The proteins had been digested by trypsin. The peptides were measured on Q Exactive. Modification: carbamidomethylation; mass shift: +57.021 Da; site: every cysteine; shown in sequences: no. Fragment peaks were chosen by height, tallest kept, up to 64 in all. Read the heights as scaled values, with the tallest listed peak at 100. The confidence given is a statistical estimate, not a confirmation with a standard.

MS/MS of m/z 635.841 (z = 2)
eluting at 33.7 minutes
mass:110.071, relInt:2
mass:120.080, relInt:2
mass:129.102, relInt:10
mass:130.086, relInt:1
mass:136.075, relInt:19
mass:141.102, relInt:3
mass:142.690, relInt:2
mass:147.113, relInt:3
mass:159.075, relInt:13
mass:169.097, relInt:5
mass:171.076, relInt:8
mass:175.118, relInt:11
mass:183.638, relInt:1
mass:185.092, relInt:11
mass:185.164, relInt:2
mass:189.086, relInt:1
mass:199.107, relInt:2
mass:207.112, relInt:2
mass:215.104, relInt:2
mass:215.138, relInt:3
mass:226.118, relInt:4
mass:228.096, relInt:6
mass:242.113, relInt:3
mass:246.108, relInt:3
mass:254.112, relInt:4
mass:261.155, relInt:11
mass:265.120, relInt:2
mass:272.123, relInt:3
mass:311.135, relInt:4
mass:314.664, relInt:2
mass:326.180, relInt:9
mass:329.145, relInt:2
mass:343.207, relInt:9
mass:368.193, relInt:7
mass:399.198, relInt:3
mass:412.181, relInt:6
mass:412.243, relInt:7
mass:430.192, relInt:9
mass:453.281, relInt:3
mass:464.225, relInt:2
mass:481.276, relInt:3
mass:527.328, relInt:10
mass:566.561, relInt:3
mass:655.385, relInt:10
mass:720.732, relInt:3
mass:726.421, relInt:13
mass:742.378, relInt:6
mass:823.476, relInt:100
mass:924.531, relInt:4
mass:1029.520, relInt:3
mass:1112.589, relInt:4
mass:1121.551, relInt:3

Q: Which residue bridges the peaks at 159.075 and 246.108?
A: The step is 87.033; serine (S) has residue mass 87.032 and matches it.

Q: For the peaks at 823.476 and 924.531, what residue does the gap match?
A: That is a gap of 101.055, so it matches threonine (T) (residue mass 101.048).

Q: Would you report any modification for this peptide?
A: None.

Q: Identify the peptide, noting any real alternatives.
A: SASTTPAGAALPAR
Confidence: 0.99

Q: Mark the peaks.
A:
| m/z | ion |
|---|---|
| 141.102 | PA-CO internal |
| 159.075 | b2 |
| 169.097 | PA internal |
| 171.076 | ST-H2O internal |
| 175.118 | y1 |
| 189.086 | ST internal |
| 199.107 | TP internal |
| 226.118 | PAG internal |
| 228.096 | b3-H2O |
| 246.108 | b3 |
| 326.180 | y3-NH3 |
| 329.145 | b4-H2O |
| 343.207 | y3 |
| 368.193 | PAGAA internal |
| 412.243 | y9++ |
| 430.192 | b5-H2O |
| 481.276 | PAGAAL internal |
| 527.328 | y5 |
| 655.385 | y7 |
| 726.421 | y8 |
| 823.476 | y9 |
| 924.531 | y10 |
| 1112.589 | y12 |